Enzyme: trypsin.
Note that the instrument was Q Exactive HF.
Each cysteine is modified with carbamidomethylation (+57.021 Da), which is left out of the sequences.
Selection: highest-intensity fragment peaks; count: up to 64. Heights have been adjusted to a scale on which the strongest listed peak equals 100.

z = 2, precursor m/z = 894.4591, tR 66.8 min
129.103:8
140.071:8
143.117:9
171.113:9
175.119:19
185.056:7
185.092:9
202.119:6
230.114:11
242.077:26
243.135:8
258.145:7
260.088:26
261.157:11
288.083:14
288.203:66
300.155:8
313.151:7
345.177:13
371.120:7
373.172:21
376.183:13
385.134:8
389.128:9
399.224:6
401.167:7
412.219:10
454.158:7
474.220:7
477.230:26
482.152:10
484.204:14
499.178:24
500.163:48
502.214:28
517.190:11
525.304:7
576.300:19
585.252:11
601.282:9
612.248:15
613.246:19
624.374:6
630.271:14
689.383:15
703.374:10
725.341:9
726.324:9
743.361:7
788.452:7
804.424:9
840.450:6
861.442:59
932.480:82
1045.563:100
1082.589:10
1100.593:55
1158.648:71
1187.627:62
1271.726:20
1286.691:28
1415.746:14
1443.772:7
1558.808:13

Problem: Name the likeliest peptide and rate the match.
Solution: QTDGDIIIAGTSVNDIR
Estimated confidence: 99%

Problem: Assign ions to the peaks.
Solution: 175.119 -> y1 | 202.119 -> a2 | 230.114 -> b2 | 288.083 -> int(DGD) | 288.203 -> y2 | 345.177 -> int(GTSV) | 385.134 -> b4-NH3 | 389.128 -> int(TDGD) | 399.224 -> int(GDII) | 401.167 -> int(DGDI) | 499.178 -> b5-H2O | 500.163 -> b5-NH3 | 517.190 -> b5 | 613.246 -> b6-NH3 | 630.271 -> b6 | 703.374 -> y6 | 725.341 -> b7-H2O | 726.324 -> b7-NH3 | 743.361 -> b7 | 804.424 -> y7 | 861.442 -> y8 | 932.480 -> y9 | 1045.563 -> y10 | 1158.648 -> y11 | 1271.726 -> y12 | 1443.772 -> y14 | 1558.808 -> y15

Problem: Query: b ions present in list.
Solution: b2, b5, b6 and b7.

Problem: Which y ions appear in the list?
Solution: y1, y2, y6, y7, y8, y9, y10, y11, y12, y14 and y15.